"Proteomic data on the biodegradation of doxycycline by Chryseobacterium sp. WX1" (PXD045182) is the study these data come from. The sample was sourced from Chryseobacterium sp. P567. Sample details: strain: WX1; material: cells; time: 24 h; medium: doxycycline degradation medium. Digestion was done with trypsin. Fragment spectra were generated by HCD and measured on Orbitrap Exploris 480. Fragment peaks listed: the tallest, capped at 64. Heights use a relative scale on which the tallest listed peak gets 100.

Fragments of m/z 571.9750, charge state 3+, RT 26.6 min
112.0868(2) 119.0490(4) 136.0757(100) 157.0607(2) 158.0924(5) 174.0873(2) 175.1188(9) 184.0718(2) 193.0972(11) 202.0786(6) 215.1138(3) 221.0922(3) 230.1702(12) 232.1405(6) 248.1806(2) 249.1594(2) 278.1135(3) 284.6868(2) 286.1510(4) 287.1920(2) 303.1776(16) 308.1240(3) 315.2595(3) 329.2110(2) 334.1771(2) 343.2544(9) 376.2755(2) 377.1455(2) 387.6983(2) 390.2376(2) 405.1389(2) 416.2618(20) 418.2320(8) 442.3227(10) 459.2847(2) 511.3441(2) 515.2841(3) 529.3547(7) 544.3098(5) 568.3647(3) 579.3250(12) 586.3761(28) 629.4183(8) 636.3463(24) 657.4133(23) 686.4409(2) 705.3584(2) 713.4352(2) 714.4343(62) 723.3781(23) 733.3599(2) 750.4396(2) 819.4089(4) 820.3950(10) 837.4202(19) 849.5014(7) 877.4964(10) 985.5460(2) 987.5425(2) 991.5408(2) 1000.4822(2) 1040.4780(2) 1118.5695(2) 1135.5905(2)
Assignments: 175.1188 is y1 +R; 232.1405 is y2 +G; 303.1776 is y3 +A; 416.2618 is y4 +I; 579.3250 is y5 +Y; 636.3463 is y6 +G; 723.3781 is y7 +S; 837.4202 is y8 +N; 1000.4822 is y9 +Y; 343.2544 is b1 +[+229.1629]-L; 442.3227 is b2 +V; 529.3547 is b3 +S; 586.3761 is b4 +G; 657.4133 is b5 +A; 714.4343 is b6 +G; 877.4964 is b7 +Y; 991.5408 is b8 +N; 1135.5905 is b10 +SG; 158.0924 is y1-NH3; 215.1138 is y2-NH3; 286.1510 is y3-NH3; 819.4089 is y8-H2O; 820.3950 is y8-NH3; 1040.4780 is y10-NH3; 511.3441 is b3-H2O; 568.3647 is b4-H2O; 1118.5695 is b10-NH3; 315.2595 is a1; 629.4183 is a5; 686.4409 is a6; 849.5014 is a7; 193.0972 is internal GY-CO; 221.0922 is internal GY; 278.1135 is internal YN; 308.1240 is internal SGY; 334.1771 is internal GYI; 112.0868 is imm(R-NH3); 136.0757 is imm(Y); 230.1702 is whole tag
Best match: [+229.1629]-LVSGAGYNSGYIAGR
Est. probability: 0.99
Also possible: n/a
Matched intensity: 88%
Neutral mass: 1712.903 Da
Residues the ladder does not order: none